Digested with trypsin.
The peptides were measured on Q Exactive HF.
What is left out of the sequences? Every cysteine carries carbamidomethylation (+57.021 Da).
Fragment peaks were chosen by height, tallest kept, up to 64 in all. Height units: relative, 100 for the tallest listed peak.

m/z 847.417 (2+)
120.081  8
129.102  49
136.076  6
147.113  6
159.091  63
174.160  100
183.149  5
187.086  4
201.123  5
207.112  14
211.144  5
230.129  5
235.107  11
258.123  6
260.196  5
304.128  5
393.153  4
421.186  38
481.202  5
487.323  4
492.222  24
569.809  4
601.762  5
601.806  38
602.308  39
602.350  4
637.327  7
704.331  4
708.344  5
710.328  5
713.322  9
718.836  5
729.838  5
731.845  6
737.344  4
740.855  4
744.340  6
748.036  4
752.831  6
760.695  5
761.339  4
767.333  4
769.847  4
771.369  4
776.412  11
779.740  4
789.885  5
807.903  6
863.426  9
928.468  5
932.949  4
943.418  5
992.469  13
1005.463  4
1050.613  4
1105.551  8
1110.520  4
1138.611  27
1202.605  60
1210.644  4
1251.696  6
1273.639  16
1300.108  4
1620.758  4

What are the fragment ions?
147.113: y1 | 260.196: y2 | 487.323: y4 | 602.350: y5 | 863.426: y7 | 992.469: y8 | 1105.551: y9 | 1202.605: y10 | 601.806: y10(2+) | 1273.639: y11 | 637.327: y11(2+) | 235.107: b2 | 421.186: b3 | 492.222: b4 | 129.102: y1-H2O | 928.468: y8-CH4SO | 1138.611: y10-CH4SO | 569.809: y10-CH4SO(2+) | 207.112: a2 | 183.149: int(PL-CO) | 211.144: int(PL) | 230.129: int(WA-CO) | 258.123: int(WA) | 120.081: imm F | 159.091: imm W | 602.308: y10(2+) isotope

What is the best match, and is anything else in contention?
SFWAPLENM(+15.99)DQVLK
Reliability: near certain, 99%
Other candidates: none close

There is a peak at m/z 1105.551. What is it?
m/z 1105.551: y9, the last 9 residues (LENMDQVLK), charge 1+.

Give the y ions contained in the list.
y1, y2, y4, y5, y7, y8, y9, y10 and y11.

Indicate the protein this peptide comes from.
Acid shock protein (Lp19_1013, A0A0G9FCV9, Lactiplantibacillus plantarum), residues 23 to 36; the same sequence is also encoded elsewhere (other genes: 2).

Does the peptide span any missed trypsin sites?
Missed cleavages: none.